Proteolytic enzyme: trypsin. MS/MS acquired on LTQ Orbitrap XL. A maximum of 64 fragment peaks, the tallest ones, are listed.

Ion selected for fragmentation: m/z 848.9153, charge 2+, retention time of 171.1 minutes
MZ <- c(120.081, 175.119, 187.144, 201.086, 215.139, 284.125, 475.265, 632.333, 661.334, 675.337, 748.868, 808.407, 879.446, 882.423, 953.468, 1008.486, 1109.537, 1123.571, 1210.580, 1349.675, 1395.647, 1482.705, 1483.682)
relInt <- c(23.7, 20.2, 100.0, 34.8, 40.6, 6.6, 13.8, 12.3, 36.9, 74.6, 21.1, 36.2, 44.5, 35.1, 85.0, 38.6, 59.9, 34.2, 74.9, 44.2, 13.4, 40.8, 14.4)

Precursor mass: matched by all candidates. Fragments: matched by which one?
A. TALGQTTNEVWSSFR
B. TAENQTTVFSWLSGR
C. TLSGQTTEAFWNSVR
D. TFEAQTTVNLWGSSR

The answer is C. Ion matches (b and y): 1 for A, 1 for B, 11 for C and 1 for D.

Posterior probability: 99%
Explained peaks:
mz,ion
120.081,F immonium
175.119,y1
187.144,a2
201.086,int. EA
215.139,b2
475.265,y4
661.334,y5
808.407,y6
879.446,y7
1008.486,y8
1109.537,y9
1210.580,y10
1395.647,y12
1482.705,y13